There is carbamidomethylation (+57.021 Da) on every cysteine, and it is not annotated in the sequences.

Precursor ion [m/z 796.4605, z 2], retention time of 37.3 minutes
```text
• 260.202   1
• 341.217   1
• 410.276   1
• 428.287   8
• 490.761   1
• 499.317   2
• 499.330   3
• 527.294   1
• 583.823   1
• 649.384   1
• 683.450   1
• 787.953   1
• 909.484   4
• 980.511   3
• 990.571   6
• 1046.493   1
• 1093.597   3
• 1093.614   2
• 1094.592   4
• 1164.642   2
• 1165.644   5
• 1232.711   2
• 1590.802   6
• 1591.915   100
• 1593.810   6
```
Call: AGRPALLDDAIAPALK (fairly high, 90%)
Intensity explained: 78%
Residues whose order the peaks leave open: A1-D9, P13-A14, L15-K16
Fragment matches: 260.202 (y2+), 410.276 (y4-H2O+), 428.287 (y4+), 490.761 (b10++), 499.330 (y5+), 683.450 (y7+), 787.953 (prec-NH3++), 909.484 (b9+), 980.511 (b10+), 1093.597 (b11+), 1094.592 (b11+ isotope), 1164.642 (b12+), 1591.915 (prec+)

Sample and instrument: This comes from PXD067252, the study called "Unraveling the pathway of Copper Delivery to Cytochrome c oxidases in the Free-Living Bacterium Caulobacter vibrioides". The specimen is from Caulobacter vibrioides NA1000. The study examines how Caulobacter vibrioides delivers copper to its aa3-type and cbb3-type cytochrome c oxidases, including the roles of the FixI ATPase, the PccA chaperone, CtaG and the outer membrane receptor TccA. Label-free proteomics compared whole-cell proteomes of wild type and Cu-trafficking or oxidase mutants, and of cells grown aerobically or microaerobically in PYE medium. Experimental condition: strain: NA1000; material: whole cells. Proteolysis: trypsin. The peptides were measured on timsTOF Pro.